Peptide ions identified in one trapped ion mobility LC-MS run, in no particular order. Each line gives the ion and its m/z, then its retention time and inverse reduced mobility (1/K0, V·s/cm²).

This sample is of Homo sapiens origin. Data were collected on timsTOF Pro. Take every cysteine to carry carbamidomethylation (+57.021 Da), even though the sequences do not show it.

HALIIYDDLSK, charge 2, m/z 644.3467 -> 1/K0 0.955, RT 51.4 min
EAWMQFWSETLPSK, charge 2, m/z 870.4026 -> 1/K0 1.074, RT 89.1 min
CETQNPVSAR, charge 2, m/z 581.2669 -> 1/K0 0.893, RT 19.3 min
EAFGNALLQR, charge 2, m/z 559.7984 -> 1/K0 0.896, RT 50.0 min
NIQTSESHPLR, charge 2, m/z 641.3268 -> 1/K0 0.950, RT 20.2 min
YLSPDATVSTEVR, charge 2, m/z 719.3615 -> 1/K0 0.994, RT 45.7 min
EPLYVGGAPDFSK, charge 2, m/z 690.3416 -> 1/K0 0.997, RT 55.9 min
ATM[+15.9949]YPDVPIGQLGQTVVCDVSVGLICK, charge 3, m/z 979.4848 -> 1/K0 1.137, RT 103.1 min
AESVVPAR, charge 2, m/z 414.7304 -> 1/K0 0.771, RT 21.0 min
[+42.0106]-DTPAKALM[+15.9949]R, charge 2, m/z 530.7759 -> 1/K0 0.865, RT 47.6 min
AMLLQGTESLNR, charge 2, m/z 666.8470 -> 1/K0 0.965, RT 49.6 min
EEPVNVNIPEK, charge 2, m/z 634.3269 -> 1/K0 0.950, RT 32.6 min
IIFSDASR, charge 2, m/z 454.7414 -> 1/K0 0.814, RT 35.8 min
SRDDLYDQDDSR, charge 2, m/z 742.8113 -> 1/K0 0.987, RT 22.2 min
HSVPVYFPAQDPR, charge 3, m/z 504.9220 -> 1/K0 0.833, RT 44.8 min
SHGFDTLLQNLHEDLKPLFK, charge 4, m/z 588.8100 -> 1/K0 0.878, RT 87.7 min
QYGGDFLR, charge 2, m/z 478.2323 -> 1/K0 0.837, RT 41.1 min
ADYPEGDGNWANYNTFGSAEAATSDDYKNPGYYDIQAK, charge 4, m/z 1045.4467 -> 1/K0 1.138, RT 71.9 min
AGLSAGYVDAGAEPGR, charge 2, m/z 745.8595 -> 1/K0 1.019, RT 42.6 min
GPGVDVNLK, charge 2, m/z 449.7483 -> 1/K0 0.800, RT 35.8 min
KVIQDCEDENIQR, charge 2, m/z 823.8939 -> 1/K0 1.032, RT 25.3 min
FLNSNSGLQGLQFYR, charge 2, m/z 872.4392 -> 1/K0 1.082, RT 71.7 min
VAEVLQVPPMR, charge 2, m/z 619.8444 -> 1/K0 0.935, RT 58.2 min
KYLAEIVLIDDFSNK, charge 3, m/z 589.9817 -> 1/K0 0.840, RT 78.0 min
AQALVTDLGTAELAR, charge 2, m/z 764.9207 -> 1/K0 1.046, RT 62.5 min
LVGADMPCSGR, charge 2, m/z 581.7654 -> 1/K0 0.862, RT 34.2 min
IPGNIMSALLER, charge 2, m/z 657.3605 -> 1/K0 0.962, RT 80.8 min
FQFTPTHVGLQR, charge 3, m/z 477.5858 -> 1/K0 0.798, RT 50.1 min
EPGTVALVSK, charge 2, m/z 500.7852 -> 1/K0 0.829, RT 34.4 min
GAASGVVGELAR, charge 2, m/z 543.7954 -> 1/K0 0.877, RT 41.6 min
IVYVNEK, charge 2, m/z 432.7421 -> 1/K0 0.792, RT 25.0 min
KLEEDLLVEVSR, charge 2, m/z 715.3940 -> 1/K0 0.998, RT 56.0 min
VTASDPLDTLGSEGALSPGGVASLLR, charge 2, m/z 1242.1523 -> 1/K0 1.351, RT 98.5 min
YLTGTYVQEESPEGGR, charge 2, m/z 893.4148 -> 1/K0 1.068, RT 43.3 min
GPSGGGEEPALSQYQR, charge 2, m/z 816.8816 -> 1/K0 1.011, RT 35.4 min
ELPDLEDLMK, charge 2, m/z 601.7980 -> 1/K0 0.915, RT 80.4 min
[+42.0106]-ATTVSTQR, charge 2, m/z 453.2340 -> 1/K0 0.803, RT 24.5 min
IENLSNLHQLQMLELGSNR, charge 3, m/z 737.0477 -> 1/K0 0.914, RT 71.1 min